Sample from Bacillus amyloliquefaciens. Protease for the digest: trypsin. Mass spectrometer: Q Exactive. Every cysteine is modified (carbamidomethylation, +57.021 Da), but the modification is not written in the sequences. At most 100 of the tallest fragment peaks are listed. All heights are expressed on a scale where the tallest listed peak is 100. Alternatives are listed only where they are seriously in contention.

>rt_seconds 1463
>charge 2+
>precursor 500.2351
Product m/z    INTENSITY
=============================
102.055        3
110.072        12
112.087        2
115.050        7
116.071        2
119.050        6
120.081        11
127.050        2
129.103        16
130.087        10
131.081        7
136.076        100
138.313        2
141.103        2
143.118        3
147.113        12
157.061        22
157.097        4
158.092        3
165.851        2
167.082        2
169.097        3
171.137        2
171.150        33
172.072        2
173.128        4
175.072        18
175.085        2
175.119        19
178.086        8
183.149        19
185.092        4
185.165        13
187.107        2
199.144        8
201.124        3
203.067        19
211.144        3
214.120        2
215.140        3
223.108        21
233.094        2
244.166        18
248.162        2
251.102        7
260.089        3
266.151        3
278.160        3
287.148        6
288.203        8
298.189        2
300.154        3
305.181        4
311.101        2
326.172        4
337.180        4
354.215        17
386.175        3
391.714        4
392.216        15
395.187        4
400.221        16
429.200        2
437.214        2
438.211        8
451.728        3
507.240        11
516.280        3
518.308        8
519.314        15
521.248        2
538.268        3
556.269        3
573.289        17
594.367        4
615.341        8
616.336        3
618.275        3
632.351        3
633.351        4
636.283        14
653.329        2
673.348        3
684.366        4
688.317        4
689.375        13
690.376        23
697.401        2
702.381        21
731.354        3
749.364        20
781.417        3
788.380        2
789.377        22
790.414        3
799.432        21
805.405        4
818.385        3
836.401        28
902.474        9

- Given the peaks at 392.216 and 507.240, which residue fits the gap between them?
  The interval measures 115.024 and matches aspartate (D), residue mass 115.027.

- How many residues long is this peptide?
  9 residues long.

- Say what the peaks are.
  y1 +K 147.113; y2 +T 248.162; y3 +G 305.181; y4 +S 392.216; y5 +D 507.240; y6 +E 636.283; y7 +L 749.364; y8 +S 836.401; b2 +YS 251.102; y1-18 129.103; y1-17 130.087; y6-18 618.275; y7-18 731.354; y8-18 818.385; b2-18 233.094; a2 223.108; internal DSG 260.089; immonium E 102.055; immonium Y 136.076

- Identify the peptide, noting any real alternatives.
  YSLEDSGTK [firm]